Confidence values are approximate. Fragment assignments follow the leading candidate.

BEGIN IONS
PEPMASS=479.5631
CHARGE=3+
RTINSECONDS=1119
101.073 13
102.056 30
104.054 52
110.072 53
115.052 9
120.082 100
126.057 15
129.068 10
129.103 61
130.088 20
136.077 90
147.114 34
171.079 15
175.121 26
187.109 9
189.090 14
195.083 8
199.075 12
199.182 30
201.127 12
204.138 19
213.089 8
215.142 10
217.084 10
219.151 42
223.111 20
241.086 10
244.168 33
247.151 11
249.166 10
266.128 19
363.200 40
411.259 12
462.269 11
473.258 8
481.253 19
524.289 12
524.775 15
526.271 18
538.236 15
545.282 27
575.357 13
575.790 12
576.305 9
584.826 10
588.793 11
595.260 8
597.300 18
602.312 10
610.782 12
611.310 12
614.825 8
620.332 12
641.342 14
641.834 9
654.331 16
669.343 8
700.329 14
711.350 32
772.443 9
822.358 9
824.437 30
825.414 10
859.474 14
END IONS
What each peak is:
  175.121 y1
  363.200 y3
  526.271 y4
  597.300 y5
  711.350 y6
  824.437 y7
  481.253 y8^2
  545.282 y10^2
  217.084 b2
  199.075 b2-H2O
  822.358 b8-H2O
  102.056 a1
  189.090 a2
  266.128 GAH internal
  104.054 immonium M
  110.072 immonium H
  136.077 immonium Y
Top candidate: ESMGAHLNAYSTR - confident, 99%
Modified residues: none | Theoretical neutral mass: 1435.6514 Da | Mass error: +11.2 ppm | Explained intensity: 39% | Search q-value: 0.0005 | From protein: Cytochrome b-c1 complex subunit 1, mitochondrial (UQCRC1, P31930) | Location: 114-126 | Organism: Homo sapiens | Precursor neutral mass: 1435.667 Da

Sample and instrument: The sample was obtained from Homo sapiens. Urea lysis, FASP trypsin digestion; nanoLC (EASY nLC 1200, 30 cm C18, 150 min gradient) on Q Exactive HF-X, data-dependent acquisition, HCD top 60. Recorded for this sample: strain: HK-2; material: cells. Enzyme used for proteolysis: trypsin. These are HCD spectra.